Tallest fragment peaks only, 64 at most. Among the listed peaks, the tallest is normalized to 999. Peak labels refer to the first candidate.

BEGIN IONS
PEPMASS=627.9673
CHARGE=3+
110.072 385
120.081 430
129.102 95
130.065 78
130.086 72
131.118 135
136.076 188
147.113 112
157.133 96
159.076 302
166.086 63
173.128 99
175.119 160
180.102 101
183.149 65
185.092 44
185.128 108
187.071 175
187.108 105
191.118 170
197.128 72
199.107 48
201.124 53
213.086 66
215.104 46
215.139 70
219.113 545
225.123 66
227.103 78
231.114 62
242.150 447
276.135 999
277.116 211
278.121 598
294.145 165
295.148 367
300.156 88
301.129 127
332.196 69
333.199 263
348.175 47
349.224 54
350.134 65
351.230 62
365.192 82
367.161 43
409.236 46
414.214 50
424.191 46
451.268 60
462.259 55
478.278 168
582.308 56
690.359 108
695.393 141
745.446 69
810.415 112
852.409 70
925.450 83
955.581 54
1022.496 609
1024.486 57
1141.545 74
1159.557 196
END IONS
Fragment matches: Imm-H at 110.072 | Imm-Y at 136.076 | a2 at 159.076 | y1 at 175.119 | b2 at 187.071 | b3 at 300.156 | int. LYH at 414.214 | int. M[+15.9949]LY at 424.191 | y3 at 451.268 | y4 at 582.308 | y5 at 695.393 | y6 at 810.415 | y7 at 925.450 | y8 at 1022.496 | y9-H2O at 1141.545 | y9 at 1159.557
Proposed sequence: DALM[+15.9949]LYHPDDLMYLR [99%]
Mods: oxidation on M4
Chemical formula: C84H128N20O25S2
Calculated mass: 1880.8801 Da
Intensity explained: 28%
Stretches of unproven order: D1-A2, M4-Y6, Y13-L14

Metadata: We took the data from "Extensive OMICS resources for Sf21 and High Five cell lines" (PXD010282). The study covers Spodoptera frugiperda and Trichoplusia ni. Sample details: strain: Sf21; material: cells; extract: tryptic peptides, high pH reversed-phase prefractionated; method: MaxQuant Andromeda peak list, HCD FTMS. Proteins were proteolysed with trypsin. Fragments with a clear isotope pattern were recalculated as singly charged ions.